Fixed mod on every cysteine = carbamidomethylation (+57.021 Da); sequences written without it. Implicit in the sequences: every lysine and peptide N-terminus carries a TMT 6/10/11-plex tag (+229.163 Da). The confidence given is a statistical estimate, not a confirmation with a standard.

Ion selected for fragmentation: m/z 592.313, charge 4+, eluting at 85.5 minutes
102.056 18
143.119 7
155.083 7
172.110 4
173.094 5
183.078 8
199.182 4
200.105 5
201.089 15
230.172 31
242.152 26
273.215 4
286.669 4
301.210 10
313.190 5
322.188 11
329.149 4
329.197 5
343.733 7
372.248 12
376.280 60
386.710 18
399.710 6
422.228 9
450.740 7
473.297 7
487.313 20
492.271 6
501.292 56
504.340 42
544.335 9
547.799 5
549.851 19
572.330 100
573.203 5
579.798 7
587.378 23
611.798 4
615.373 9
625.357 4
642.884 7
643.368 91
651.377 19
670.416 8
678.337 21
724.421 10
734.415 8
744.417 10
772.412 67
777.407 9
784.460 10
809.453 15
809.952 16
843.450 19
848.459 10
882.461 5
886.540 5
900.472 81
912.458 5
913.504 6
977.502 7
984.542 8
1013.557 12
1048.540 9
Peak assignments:
y1 376.280
y2 504.340
y3 651.377
y4(2+) 399.710
y5 912.458
b1 301.210
b2 372.248
b3 501.292
b4 572.330
b5 643.368
b6 772.412
b7 843.450
b8 900.472
b9 1013.557
y2-NH3 487.313
y3-CH4SO 587.378
y4-CH4SO 734.415
y5-CH4SO 848.459
y6-CH4SO 977.502
y7-CH4SO 1048.540
y8-H2O(2+) 611.798
b5-H2O 625.357
b8-H2O 882.461
a1 273.215
a3 473.297
a4 544.335
a5 615.373
a6 744.417
int. QA-CO 172.110
int. AE-CO 173.094
int. AE-H2O 183.078
int. QA 200.105
int. AE 201.089
int. LQ 242.152
int. LQA 313.190
int. QAE 329.149
immonium E 102.056
cleaved tag 230.172
Peptide call: AAEAAEAGLLQAENM(+15.99)M(+15.99)QK
Probability correct: 99%
Explained intensity: 78%; Bonds covered: 14 of 17; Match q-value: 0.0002; Source protein: Methyl-accepting chemotaxis sensory transducer (Dhaf_0686, B8FVW4)

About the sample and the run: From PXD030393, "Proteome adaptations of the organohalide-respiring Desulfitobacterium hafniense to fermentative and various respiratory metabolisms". Sample organism: Desulfitobacterium hafniense DCB-2. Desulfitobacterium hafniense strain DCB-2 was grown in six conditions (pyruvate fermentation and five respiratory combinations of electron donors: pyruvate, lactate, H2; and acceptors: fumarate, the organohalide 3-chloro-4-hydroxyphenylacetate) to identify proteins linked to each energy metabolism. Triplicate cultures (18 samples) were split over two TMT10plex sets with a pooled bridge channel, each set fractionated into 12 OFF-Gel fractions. The digesting enzyme was trypsin. Precursors were fragmented using HCD; instrument: Orbitrap Fusion Lumos.